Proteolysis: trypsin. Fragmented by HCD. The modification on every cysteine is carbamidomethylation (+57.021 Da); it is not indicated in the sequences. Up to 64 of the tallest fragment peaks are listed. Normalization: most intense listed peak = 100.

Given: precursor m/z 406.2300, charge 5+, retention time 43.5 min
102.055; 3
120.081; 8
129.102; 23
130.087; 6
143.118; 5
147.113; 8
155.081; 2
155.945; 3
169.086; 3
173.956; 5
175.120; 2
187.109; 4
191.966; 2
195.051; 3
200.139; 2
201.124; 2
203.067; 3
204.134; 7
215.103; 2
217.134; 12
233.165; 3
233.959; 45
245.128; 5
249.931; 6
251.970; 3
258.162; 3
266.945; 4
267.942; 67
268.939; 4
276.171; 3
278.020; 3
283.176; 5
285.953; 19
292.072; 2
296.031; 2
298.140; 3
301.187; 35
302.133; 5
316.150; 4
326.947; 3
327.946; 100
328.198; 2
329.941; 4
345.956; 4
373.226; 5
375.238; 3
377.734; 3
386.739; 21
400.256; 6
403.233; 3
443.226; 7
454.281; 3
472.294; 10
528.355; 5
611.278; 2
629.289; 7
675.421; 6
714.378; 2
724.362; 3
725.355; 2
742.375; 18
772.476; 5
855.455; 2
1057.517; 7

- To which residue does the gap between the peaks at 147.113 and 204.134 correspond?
  Delta = 57.021; match: glycine (G) (residue mass 57.021).

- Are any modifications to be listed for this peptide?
  None to report.

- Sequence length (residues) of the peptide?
  Number of residues: 19.

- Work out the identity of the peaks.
  147.113,y(1) +K
204.134,y(2) +G
301.187,y(3) +P
400.256,y(4) +V
528.355,y(5) +K
675.421,y(6) +F
772.476,y(7) +P
386.739,y(7)^2
258.162,y(7)^3
200.139,b(2) +KA
328.198,b(3) +Q
443.226,b(4) +D
629.289,b(6) +EG
742.375,b(7) +L
855.455,b(8) +L
1057.517,b(10) +SD
129.102,y(1)-H2O
130.087,y(1)-NH3
187.109,y(2)-NH3
283.176,y(3)-H2O
611.278,b(6)-H2O
724.362,b(7)-H2O
725.355,b(7)-NH3
714.378,a(7)
298.140,int(LSD-H2O)
302.133,int(SDV)
316.150,int(LSD)
373.226,int(PFK)
375.238,int(FKV)
472.294,int(VPFK)
102.055,immonium E
120.081,immonium F

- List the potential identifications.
  KAQDEGLLSDVVPFKVPGK (0.99)

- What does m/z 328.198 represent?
  The signal at m/z 328.198 corresponds to b(3), namely the first 3 residues (KAQ), charge 1+.

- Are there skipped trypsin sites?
  Missed cleavages: 2; C-terminal to K1 and K15.

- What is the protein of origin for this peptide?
  Trifunctional enzyme subunit beta, mitochondrial (HADHB, P55084), residues 254 to 272.